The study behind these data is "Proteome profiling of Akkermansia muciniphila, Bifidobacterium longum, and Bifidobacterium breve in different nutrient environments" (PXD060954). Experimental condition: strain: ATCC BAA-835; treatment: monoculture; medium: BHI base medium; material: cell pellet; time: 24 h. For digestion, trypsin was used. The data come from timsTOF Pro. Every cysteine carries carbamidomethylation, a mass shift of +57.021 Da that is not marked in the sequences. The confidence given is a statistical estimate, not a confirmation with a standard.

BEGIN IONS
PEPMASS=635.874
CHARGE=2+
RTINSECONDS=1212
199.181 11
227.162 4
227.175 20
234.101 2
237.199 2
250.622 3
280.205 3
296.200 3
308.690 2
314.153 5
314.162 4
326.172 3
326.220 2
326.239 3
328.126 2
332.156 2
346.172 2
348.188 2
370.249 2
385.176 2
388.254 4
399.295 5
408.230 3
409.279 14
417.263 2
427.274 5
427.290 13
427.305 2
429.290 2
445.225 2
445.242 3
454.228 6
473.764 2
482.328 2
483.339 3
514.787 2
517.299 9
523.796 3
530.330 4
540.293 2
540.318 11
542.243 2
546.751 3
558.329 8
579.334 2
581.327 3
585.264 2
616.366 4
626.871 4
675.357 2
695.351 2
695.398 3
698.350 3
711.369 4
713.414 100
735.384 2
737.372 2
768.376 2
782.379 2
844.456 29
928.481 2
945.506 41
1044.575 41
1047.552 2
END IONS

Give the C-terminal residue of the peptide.
K, that is, lysine.

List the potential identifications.
LIVTMPVEQLK
How sure: high
Other candidates: n/a

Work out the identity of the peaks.
m/z 388.25: y3
m/z 517.30: y4
m/z 616.37: y5
m/z 308.69: y5++
m/z 713.41: y6
m/z 844.46: y7
m/z 945.51: y8
m/z 1044.58: y9
m/z 579.33: y10++
m/z 227.18: b2
m/z 326.24: b3
m/z 427.29: b4
m/z 558.33: b5
m/z 695.40: y6-H2O
m/z 928.48: y8-NH3
m/z 409.28: b4-H2O
m/z 540.32: b5-H2O
m/z 199.18: a2
m/z 399.30: a4
m/z 626.87: precursor-H2O++
m/z 326.17: int. PVE
m/z 454.23: int. PVEQ

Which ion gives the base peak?
m/z 713.414: y6, the last 6 residues (PVEQLK), charge 1+.

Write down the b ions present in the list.
b2, b3, b4 and b5.

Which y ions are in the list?
y3, y4, y5, y6, y7, y8, y9 and y10.

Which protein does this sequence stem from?
Peptidase M60 domain-containing protein (Amuc_1514, B2ULE8), residues 405 to 415.